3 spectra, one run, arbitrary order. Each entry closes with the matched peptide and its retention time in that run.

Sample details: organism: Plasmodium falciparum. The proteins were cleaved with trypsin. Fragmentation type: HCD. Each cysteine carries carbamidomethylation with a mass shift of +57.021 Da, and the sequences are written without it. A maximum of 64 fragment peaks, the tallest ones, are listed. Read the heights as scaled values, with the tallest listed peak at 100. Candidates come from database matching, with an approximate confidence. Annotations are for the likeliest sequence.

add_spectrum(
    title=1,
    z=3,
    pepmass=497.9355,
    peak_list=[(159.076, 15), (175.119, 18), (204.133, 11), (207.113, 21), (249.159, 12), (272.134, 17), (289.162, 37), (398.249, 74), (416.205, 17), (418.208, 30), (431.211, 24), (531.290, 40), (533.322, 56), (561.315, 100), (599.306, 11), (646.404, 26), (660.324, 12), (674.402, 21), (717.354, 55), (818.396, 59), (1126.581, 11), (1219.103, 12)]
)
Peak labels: 175.119 y1 +R, 289.162 y2 +N, 418.208 y3 +E, 531.290 y4 +I, 660.324 y5 +E, 717.354 y6 +G, 818.396 y7 +T, 398.249 b3 +RLQ, 561.315 b4 +Y, 674.402 b5 +I, 272.134 y2-NH3, 533.322 a4, 646.404 a5, 159.076 internal TG
Interpretation: RLQYITGEIENR - very high, 99%
RT (min): 25.7

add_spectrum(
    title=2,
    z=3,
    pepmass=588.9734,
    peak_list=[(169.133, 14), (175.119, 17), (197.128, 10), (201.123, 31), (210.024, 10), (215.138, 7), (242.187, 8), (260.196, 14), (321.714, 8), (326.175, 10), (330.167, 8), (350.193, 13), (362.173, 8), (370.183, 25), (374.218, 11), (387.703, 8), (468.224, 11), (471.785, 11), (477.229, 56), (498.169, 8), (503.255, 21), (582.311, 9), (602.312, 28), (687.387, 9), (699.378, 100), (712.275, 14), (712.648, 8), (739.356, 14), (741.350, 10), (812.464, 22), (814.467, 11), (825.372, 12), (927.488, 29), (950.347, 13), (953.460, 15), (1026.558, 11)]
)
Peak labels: 175.119 y1 +R, 374.218 y3 +AQ, 503.255 y4 +E, 699.378 y6 +PV, 350.193 y6(2+), 812.464 y7 +I, 927.488 y8 +D, 1026.558 y9 +V, 582.311 y10(2+) +H, 242.187 b2 +KI, 739.356 b6, 370.183 b6(2+), 953.460 b8 +VD, 477.229 b8(2+), 468.224 b8-H2O(2+), 169.133 internal PV-CO, 197.128 internal PV
Interpretation: KICAEHVDIPVEAQR - very high, 99%
RT (min): 24.7

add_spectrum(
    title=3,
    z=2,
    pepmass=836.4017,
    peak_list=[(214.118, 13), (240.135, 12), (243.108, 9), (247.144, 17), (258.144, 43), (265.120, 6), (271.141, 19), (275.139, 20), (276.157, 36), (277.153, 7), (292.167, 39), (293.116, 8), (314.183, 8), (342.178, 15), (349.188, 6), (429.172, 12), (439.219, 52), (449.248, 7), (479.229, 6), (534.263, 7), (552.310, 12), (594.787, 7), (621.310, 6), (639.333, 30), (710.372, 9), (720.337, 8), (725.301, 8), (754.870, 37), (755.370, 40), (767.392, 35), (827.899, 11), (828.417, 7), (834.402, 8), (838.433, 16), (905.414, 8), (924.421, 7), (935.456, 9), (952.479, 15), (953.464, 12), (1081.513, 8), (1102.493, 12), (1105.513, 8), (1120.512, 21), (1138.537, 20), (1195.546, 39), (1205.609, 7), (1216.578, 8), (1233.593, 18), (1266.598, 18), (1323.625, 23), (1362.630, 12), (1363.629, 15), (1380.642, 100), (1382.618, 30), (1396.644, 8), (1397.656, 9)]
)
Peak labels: 276.157 y2 +EK, 439.219 y3 +Y, 552.310 y4 +L, 639.333 y5 +S, 710.372 y6 +A, 767.392 y7 +G, 838.433 y8 +A, 952.479 y9 +N, 1081.513 y10 +E, 1138.537 y11 +G, 1195.546 y12 +G, 1266.598 y13 +A, 1323.625 y14 +G, 1380.642 y15 +G, 754.870 y16(2+) +K, 292.167 b2 +YK, 349.188 b3 +G, 534.263 b6 +GAG, 720.337 b8 +GE, 905.414 b10 +NA, 1120.512 b13 +GAS, 1233.593 b14 +L, 1396.644 b15 +Y, 258.144 y2-H2O, 935.456 y9-NH3, 1362.630 y15-H2O, 1363.629 y15-NH3, 275.139 b2-NH3, 1102.493 b13-H2O, 1216.578 b14-NH3, 827.899 parent-NH3(2+), 243.108 internal NAG, 265.120 internal YE-CO, 277.153 internal LY, 293.116 internal YE, 314.183 internal KGGA, 755.370 y16(2+) isotope, 1397.656 b15 isotope
Interpretation: YKGGAGGENAGASLYEK - very high, 99%
RT (min): 18.6